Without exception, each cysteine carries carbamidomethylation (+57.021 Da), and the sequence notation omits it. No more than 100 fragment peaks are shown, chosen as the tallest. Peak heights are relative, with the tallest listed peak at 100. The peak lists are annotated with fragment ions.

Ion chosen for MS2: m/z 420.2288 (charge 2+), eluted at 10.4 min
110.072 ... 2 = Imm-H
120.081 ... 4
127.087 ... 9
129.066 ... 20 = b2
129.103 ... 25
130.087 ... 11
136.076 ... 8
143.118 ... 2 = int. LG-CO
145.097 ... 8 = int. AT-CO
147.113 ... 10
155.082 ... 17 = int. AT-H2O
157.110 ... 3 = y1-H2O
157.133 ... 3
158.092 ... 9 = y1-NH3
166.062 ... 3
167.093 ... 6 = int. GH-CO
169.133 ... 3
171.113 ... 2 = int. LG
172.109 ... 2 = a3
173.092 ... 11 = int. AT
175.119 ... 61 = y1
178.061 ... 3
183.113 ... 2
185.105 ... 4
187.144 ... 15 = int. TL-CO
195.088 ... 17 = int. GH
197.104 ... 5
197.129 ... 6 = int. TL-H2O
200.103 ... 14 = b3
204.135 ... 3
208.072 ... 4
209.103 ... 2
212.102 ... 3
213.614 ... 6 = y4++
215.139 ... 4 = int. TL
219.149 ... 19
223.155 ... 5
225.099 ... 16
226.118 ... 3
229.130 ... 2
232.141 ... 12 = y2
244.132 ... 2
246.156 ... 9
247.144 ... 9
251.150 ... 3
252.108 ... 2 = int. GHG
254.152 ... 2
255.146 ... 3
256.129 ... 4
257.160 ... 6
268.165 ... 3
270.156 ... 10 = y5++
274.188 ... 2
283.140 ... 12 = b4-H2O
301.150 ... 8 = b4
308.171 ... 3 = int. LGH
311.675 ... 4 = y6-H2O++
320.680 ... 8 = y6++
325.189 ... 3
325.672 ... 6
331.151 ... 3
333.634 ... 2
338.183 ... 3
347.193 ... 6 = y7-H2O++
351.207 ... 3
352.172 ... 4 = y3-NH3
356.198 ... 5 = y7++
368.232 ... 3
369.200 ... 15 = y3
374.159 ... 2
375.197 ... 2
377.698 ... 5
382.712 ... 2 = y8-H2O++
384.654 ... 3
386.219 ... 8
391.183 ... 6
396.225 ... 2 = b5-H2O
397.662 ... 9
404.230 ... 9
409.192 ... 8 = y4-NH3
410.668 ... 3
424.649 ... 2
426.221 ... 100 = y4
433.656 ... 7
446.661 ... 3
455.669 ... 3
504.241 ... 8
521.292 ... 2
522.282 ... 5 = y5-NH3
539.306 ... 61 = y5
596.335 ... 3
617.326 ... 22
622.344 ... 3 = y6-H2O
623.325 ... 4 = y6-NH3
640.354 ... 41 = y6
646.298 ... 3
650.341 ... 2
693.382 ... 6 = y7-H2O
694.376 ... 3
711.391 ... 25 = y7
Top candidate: GAATLGHGR
Conf.: confident, 99%
Modified residues: none
Elemental formula: C34H58N14O11
Precursor error: +2.5 ppm
Cleavages seen: 7 of 8
Neutral mass: 838.443 Da
Order not fixed by the main ion series: G1-A2
Further peaks fit a co-eluting peptide: SHLEEAR [z=2] - b2 225.099, y2 246.156, b3 338.183, y3 375.197, y4 504.241, y5 617.326

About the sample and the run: Source species: Moorella thermoacetica ATCC 39073. Proteins extracted with 1% SDS and 8 M urea, sonicated, trypsin digested, C18 spin column cleanup; EASY-nano-LC 1200 coupled to Orbitrap Fusion Lumos, DDA, label-free. Sample details: strain: ATCC 39073. Protease for the digest: trypsin. Tandem mass spectra were obtained on Orbitrap Fusion Lumos by means of HCD fragmentation.